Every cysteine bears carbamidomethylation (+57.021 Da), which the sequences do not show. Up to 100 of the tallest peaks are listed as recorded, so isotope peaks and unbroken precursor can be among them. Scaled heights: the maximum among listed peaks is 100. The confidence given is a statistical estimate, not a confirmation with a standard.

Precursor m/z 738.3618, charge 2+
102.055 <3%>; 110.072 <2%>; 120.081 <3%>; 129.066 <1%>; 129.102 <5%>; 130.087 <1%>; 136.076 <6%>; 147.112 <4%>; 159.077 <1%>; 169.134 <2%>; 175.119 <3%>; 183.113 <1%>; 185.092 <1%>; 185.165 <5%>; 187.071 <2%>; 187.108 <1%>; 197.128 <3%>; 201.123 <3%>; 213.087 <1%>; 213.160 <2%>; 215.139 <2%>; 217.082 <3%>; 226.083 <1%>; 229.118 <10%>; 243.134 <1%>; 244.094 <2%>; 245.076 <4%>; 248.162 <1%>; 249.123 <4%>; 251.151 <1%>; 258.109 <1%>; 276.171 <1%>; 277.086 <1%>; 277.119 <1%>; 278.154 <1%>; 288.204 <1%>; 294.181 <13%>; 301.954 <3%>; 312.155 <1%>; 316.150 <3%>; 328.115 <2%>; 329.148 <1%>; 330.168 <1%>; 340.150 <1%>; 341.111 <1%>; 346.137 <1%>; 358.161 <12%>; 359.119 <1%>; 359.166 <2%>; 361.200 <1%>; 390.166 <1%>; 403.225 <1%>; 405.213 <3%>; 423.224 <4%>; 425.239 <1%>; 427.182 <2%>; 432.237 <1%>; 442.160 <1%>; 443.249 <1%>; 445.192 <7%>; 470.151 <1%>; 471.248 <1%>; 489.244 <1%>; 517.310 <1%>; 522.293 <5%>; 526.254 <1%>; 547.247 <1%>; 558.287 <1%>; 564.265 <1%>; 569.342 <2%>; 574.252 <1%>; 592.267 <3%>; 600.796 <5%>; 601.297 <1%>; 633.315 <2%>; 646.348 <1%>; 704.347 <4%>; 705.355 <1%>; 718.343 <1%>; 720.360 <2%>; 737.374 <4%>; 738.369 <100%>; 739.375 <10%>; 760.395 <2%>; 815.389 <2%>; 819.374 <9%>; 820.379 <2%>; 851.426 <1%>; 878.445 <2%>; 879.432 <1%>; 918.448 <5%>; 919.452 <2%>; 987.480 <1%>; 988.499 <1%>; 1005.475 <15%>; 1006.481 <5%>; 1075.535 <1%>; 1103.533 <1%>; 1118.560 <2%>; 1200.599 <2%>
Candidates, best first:
  LDEISVDASNAWR (secure, 99%)
Modified residues: none | Explained intensity: 27% | Precursor neutral mass: 1474.709 Da
Assigned peaks:
102.055 E immonium
175.119 y(1)
201.123 a(2)
229.118 b(2)
330.168 a(3)
340.150 b(3)-H2O
358.161 b(3)
359.166 b(3) isotope
361.200 y(2)
432.237 y(3)
443.249 a(4)
445.192 int DEIS
471.248 b(4)
558.287 b(5)
633.315 y(5)
704.347 y(6)
705.355 y(6) isotope
819.374 y(7)
820.379 y(7) isotope
918.448 y(8)
919.452 y(8) isotope
987.480 y(9)-H2O
1005.475 y(9)
1006.481 y(9) isotope
1118.560 y(10)

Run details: Origin (species): Arabidopsis thaliana. The digest was prepared with trypsin. Acquisition details: instrument Q Exactive HF, fragmentation HCD.